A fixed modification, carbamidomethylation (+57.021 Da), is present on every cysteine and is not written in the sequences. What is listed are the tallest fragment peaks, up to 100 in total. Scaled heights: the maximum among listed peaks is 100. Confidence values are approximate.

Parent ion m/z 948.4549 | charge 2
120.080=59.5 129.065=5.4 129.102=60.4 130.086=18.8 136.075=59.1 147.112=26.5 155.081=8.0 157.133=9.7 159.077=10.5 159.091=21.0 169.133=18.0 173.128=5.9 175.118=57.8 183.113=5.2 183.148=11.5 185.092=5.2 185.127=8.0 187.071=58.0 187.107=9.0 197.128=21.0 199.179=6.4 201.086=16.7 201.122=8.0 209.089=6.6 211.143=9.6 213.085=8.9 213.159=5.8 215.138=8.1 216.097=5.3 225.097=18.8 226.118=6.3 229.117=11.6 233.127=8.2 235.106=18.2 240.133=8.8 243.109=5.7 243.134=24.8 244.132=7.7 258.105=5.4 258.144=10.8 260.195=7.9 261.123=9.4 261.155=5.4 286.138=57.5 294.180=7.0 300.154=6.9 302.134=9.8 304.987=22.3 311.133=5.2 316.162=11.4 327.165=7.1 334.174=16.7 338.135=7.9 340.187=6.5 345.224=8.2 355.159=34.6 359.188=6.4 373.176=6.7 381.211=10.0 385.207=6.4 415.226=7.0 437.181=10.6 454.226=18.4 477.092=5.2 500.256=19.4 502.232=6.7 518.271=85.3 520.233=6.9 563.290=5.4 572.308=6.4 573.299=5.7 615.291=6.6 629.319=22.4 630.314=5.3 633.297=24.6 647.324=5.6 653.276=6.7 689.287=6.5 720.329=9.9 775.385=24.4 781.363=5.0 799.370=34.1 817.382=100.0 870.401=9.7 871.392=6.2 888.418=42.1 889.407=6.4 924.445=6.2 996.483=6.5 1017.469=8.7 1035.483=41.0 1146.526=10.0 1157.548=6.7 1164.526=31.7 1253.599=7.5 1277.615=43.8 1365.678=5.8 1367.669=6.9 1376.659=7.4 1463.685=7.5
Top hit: GEVFSVLEFAPSN[Deamidated]HSFK [0.95]
Mods: deamidation on N13
Chemical formula: C88H126N20O27
Intensity explained: 58%
Bonds covered: 14 of 16
Measured neutral mass: 1894.895 Da
Marked peaks: {"immonium F": 120.080, "y1-H2O": 129.102, "y1-NH3": 130.086, "y1": 147.112, "a2": 159.077, "internal PS": 185.092, "b2": 187.071, "internal SV": 187.107, "internal EV-CO": 201.122, "internal VL": 213.159, "internal LE-CO": 215.138, "internal HS": 225.097, "internal EV": 229.117, "internal FS": 235.106, "internal LE": 243.134, "a3": 258.144, "b3": 286.138, "y2": 294.180, "internal FAP": 316.162, "internal VFS": 334.174, "y3": 381.211, "y4-H2O": 500.256, "b5-H2O": 502.232, "y4": 518.271, "b5": 520.233, "y5-H2O": 615.291, "y5": 633.297, "y6": 720.329, "y7-H2O": 799.370, "y7": 817.382, "y8-H2O": 870.401, "y8-NH3": 871.392, "y8": 888.418, "y9-H2O": 1017.469, "y9": 1035.483, "y10-H2O": 1146.526, "y10": 1164.526, "y11": 1277.615}

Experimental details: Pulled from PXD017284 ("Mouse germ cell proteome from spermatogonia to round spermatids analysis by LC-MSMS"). Sampled organism(s): Mus musculus. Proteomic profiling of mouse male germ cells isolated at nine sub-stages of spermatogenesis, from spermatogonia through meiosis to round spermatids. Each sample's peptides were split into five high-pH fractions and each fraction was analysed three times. The sample: material: male germ cells; fraction: fraction 2. The digestion used trypsin. For these measurements the instrument was Q Exactive HF and fragmentation was done by HCD.